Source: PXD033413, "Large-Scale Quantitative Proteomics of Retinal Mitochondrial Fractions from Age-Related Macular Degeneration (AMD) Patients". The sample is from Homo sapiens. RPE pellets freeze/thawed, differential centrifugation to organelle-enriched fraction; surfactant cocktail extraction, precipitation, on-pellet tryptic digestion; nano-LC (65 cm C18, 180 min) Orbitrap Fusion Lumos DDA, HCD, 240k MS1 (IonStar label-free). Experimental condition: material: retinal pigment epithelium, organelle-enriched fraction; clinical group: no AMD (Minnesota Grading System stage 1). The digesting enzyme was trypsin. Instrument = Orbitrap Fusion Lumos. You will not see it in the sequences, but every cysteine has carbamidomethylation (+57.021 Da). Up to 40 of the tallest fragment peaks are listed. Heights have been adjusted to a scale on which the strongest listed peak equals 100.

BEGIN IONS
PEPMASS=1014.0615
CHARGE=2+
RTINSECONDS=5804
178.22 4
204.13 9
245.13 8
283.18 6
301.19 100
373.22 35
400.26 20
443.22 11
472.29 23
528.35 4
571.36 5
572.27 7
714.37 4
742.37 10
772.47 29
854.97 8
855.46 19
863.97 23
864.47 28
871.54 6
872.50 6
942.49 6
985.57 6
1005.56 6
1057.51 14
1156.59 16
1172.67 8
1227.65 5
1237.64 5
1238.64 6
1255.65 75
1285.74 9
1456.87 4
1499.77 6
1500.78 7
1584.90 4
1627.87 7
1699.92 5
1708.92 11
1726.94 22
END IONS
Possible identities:
1) KAQDEGLLSDVVPFKVPGK 99%
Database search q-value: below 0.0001 | Taxon: Homo sapiens | Neutral mass: 2026.108 Da
Matched peaks: {"204.13": "y2", "245.13": "PF internal", "283.18": "y3-H2O", "301.19": "y3", "373.22": "PFK internal", "400.26": "y4", "443.22": "b4", "472.29": "VPFK internal", "528.35": "y5", "572.27": "b5", "714.37": "a7", "742.37": "b7", "772.47": "y7", "854.97": "b16-H2O 2+", "855.46": "b8", "863.97": "b16 2+", "864.47": "b16 2+ isotope", "871.54": "y8", "942.49": "b9", "1005.56": "precursor-NH3 2+", "1057.51": "b10", "1156.59": "b11", "1172.67": "y11", "1227.65": "a12", "1237.64": "b12-H2O", "1238.64": "b12-H2O isotope", "1255.65": "b12", "1285.74": "y12", "1499.77": "b14", "1500.78": "b14 isotope", "1584.90": "y15", "1627.87": "b15", "1699.92": "y16", "1708.92": "b16-H2O", "1726.94": "b16"}